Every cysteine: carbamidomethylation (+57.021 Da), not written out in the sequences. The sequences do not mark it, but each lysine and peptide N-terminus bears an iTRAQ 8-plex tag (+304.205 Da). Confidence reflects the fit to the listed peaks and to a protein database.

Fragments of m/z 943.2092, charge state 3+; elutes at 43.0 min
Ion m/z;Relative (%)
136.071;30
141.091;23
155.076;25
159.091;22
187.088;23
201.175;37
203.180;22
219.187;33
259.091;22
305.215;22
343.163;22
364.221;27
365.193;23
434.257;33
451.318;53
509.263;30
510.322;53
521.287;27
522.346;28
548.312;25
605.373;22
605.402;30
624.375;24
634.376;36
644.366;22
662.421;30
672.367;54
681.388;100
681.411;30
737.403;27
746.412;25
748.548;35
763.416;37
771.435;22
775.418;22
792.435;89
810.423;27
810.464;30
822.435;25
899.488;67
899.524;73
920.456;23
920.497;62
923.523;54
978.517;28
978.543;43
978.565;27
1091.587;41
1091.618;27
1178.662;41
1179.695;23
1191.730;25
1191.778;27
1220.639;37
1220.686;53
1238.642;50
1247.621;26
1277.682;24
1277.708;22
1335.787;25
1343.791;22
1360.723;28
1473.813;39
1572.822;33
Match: EAASEGAPMVLLYPGVIYGPGK
Confidence in the match: fairly high
Modified residues: only the fixed ones
Chemical formula: C116[13C]14H207N29[15N]2O36S
Theoretical neutral mass: 2826.5451 Da
Mass error: +21.4 ppm
Explained intensity: 14%
Observed mass: 2826.606 Da
Stretches of unproven order: A2-A7, P8-V10, P14-Y18, P20-G21
Ion assignments: y1 +K 451.32, y3 +PG 605.40, y4 +G 662.42, y9 1191.73, b1 +E 434.26, b7 920.46, b10 +PMV 1247.62, b11 +L 1360.72, b12 +L 1473.81, intact tag 305.22

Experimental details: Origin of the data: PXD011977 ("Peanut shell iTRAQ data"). Biological source: Arachis hypogaea. Recorded for this sample: run type: fraction series; material: shell; extract: high-pH reversed-phase peptide fraction; itraq channels: mixed treatment conditions. Protease: trypsin. Instrument for these spectra: TripleTOF 5600.